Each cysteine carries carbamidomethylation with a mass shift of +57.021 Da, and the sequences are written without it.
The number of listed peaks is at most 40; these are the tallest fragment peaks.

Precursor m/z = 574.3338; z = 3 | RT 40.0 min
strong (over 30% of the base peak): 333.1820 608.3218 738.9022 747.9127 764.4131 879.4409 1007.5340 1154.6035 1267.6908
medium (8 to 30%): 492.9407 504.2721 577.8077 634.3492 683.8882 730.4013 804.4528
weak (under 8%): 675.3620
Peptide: LIQVLFKDGVFQWK
Estimated probability: 99%
PTMs: none
Calculated mass: 1719.9712 Da
Explained intensity: 89%
Bonds covered: 9 of 13
Order taken from the database: G9-V10, F11-K14
Annotation: 608.3218 (y4), 764.4131 (y6), 879.4409 (y7), 1007.5340 (y8), 504.2721 (y8++), 1154.6035 (y9), 577.8077 (y9++), 1267.6908 (y10), 634.3492 (y10++), 683.8882 (y11++), 747.9127 (y12++), 804.4528 (y13++), 738.9022 (y12-H2O++)

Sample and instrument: Species of origin: Arabidopsis thaliana. Experimental condition: strain: Col-0; time: 2.5 weeks growth; medium: soil, 16 hour photoperiod. The sample was digested using trypsin. MS/MS acquired on Q Exactive.